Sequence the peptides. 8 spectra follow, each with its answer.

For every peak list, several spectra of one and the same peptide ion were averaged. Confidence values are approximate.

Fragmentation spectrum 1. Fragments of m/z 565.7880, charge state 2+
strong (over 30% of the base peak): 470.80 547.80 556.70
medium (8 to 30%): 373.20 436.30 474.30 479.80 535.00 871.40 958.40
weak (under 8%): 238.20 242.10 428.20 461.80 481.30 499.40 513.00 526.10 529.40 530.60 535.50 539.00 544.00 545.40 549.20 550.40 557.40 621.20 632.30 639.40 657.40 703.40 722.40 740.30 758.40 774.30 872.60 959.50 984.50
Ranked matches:
#1 ATSPAASATPEK - almost certain, 99%
Intensity explained: 78%; Source protein: Translocation protein sec62 (sec62, O13787); Location: 239-250
Ion assignments:
373.20	y3 +PEK
474.30	y4 +T
545.40	y5 +A
632.30	y6 +S
703.40	y7 +A
871.40	y9 +PA
436.30	y9^2
958.40	y10 +S
479.80	y10^2
499.40	b6
657.40	b8 +SA
758.40	b9 +T
984.50	b11 +PE
470.80	y10-18^2
242.10	b3-18
639.40	b8-18
740.30	b9-18
556.70	precursor-18^2
872.60	y9+i
959.50	y10+i

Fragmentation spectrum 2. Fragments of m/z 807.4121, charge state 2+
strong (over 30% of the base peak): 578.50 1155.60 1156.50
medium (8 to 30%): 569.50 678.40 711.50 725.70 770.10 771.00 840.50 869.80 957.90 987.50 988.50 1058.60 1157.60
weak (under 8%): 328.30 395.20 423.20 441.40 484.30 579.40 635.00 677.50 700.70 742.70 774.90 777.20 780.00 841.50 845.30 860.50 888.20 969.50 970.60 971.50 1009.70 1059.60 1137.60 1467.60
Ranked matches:
#1 EESLPAFENLSIHK - almost certain, 99%
Intensity explained: 69%; Source protein: Cytosolic neutral trehalase (ntp1, O42893); Location: 721-734
Ion assignments:
484.30	y4
711.50	y6 +NL
840.50	y7 +E
987.50	y8 +F
1058.60	y9 +A
1155.60	y10 +P
578.50	y10^2
635.00	y11^2 +L
678.40	y12^2 +S
1467.60	b13
969.50	y8-18
970.60	y8-17
1137.60	y10-18
569.50	y10-18^2
841.50	y7+i
988.50	y8+i
1059.60	y9+i
1156.50	y10+i

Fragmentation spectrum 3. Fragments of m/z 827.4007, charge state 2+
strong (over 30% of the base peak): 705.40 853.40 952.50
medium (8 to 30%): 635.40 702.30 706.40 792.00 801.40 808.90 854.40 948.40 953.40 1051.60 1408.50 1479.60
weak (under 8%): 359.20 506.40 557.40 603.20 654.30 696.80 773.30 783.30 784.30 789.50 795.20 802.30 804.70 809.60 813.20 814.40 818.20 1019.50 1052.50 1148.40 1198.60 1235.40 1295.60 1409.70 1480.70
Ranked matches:
#1 DEPNFVVFAEM[+15.9949]LAR - almost certain, 99%
Intensity explained: 82%; Source protein: Aminopeptidase 1 (ape1, Q9USX1); Location: 609-622
Ion assignments:
359.20	y3 +LAR
506.40	y4 +M[+15.9949]
635.40	y5 +E
706.40	y6 +A
853.40	y7 +F
952.50	y8 +V
1051.60	y9 +V
1198.60	y10 +F
705.40	y12^2 +PN
603.20	b5
702.30	b6 +V
801.40	b7 +V
948.40	b8 +F
1019.50	b9 +A
1148.40	b10 +E
1408.50	b12 +M[+15.9949]L
1479.60	b13 +A
783.30	b7-18
784.30	b7-17
773.30	a7
802.30	b7+i
854.40	y7+i
953.40	y8+i
1052.50	y9+i
1480.70	b13+i

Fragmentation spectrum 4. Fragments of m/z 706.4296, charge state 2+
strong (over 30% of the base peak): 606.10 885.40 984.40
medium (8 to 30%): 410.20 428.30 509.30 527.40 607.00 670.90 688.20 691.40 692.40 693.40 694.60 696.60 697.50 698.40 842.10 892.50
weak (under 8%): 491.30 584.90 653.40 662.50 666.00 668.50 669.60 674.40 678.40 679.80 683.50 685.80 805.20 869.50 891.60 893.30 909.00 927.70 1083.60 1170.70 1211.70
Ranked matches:
#1 AAVSVVPSASALVIK - highly likely, 90%
Intensity explained: 51%
Ion assignments:
885.40	y9
984.40	y10 +V
1083.60	y11 +V
1170.70	y12 +S
670.90	y14^2 +AV
428.30	b5
527.40	b6 +V
869.50	b10
410.20	b5-18
509.30	b6-18
693.40	b8-18
697.50	precursor-18^2
694.60	b8-18+i

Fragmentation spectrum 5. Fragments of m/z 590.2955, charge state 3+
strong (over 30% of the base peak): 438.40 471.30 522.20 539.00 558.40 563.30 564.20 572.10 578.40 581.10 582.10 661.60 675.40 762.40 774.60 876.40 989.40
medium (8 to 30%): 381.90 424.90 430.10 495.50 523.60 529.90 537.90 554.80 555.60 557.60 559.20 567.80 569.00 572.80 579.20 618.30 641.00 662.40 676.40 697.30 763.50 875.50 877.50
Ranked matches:
#1 EGNM[+15.9949]PHLVISGM[+15.9949]PGIGK - highly likely, 90%
Intensity explained: 33%; Source protein: Replication factor C subunit 4 (rfc4, O94449); Location: 51-67
Ion assignments:
471.30	y5
618.30	y6 +M[+15.9949]
675.40	y7 +G
762.40	y8 +S
381.90	y8^2
875.50	y9 +I
438.40	y9^2
661.60	y13^2
495.50	b9-18^2
641.00	b12-18^2
676.40	y7+i
763.50	y8+i

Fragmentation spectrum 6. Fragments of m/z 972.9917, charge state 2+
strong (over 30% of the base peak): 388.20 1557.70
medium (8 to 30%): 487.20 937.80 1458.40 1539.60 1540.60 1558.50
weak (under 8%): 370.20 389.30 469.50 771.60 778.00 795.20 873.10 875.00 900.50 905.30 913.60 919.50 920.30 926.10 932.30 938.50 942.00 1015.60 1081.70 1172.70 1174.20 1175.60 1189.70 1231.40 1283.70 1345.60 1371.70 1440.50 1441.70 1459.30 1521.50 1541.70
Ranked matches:
#1 DLDVLSISSDEGNIVPGSK - highly likely, 90%
Intensity explained: 78%; Source protein: Peroxisomal ATPase pex6 (pex6, O13764); Location: 489-507
Ion assignments:
388.20	y4
487.20	y5 +V
900.50	y9
1189.70	y12 +SSD
1231.40	b12
1345.60	b13 +N
1458.40	b14 +I
1557.70	b15 +V
1172.70	y12-17
1371.70	y14-18
1440.50	b14-18
1539.60	b15-18
389.30	y4+i
1459.30	b14+i
1540.60	b15-18+i
1558.50	b15+i

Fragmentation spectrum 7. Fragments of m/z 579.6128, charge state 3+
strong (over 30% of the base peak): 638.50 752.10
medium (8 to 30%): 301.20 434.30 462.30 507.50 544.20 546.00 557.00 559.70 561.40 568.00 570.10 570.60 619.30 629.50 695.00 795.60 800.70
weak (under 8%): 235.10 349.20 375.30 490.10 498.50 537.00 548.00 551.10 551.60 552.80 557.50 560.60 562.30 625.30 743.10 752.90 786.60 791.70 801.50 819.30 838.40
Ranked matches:
#1 FSNIYVGHSIEDAER - almost certain, 99%
Intensity explained: 66%; Source protein: Calnexin homolog (cal1, P36581); Location: 401-415
Ion assignments:
375.30	y3 +AER
490.10	y4 +D
619.30	y5 +E
819.30	y7 +SI
507.50	y9^2 +GH
557.00	y10^2 +V
638.50	y11^2 +Y
695.00	y12^2 +I
752.10	y13^2 +N
795.60	y14^2 +S
235.10	b2 +FS
349.20	b3 +N
462.30	b4 +I
625.30	b5 +Y
559.70	b10^2
629.50	y11-18^2
434.30	a4

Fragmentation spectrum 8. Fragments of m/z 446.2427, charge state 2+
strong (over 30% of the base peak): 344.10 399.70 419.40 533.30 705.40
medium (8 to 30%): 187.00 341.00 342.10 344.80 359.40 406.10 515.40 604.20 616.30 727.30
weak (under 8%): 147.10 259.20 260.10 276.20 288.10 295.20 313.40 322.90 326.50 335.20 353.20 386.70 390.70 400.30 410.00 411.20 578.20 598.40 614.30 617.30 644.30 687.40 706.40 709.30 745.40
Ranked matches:
#1 GETASSVLK - almost certain, 99%
Intensity explained: 41%; Source protein: Probable asparagine--tRNA ligase, cytoplasmic (nrs1, O94567); Location: 258-266
Ion assignments:
147.10	y1 +K
359.40	y3 +VL
533.30	y5 +SS
705.40	y7 +TA
353.20	y7^2
187.00	b2 +GE
288.10	b3 +T
745.40	b8
687.40	y7-18
341.00	b4-18
614.30	b7-18
727.30	b8-18
342.10	y3-17 or b4-17
515.40	y5-18 or b6-18
604.20	y6 or a7
706.40	y7+i

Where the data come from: Taxonomy: Schizosaccharomyces pombe. Note that fragmentation was by CID. Fragments were measured at unit resolution, so match them within 0.5 m/z.